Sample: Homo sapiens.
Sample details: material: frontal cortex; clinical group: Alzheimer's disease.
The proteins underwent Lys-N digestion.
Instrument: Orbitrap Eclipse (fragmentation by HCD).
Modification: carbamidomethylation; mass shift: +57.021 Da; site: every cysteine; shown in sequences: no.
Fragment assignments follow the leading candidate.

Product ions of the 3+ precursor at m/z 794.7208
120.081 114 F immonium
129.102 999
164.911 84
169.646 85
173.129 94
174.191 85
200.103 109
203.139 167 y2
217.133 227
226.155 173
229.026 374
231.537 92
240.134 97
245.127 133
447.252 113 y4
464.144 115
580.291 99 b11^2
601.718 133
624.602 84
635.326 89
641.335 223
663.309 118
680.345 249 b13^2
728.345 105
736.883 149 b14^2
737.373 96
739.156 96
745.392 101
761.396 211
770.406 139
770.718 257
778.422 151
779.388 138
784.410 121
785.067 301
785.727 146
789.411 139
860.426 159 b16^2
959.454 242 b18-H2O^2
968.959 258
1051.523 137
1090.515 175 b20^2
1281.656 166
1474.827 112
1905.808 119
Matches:
* KVKATGEESTQAEISCESPFLA | 90%
Modifications: only the fixed ones
Elemental formula: C101H164N26O38S
Mass error: -0.6 ppm
Cleavages seen: 6 of 21
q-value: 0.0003
From protein: Microtubule-associated protein 2 (MAP2, P11137)
Position in protein: 771-792
Observed mass: 2381.141 Da
Order taken from the database: K1-Q11, A12-E13, S15-C16, E17-S18, P19-F20, L21-A22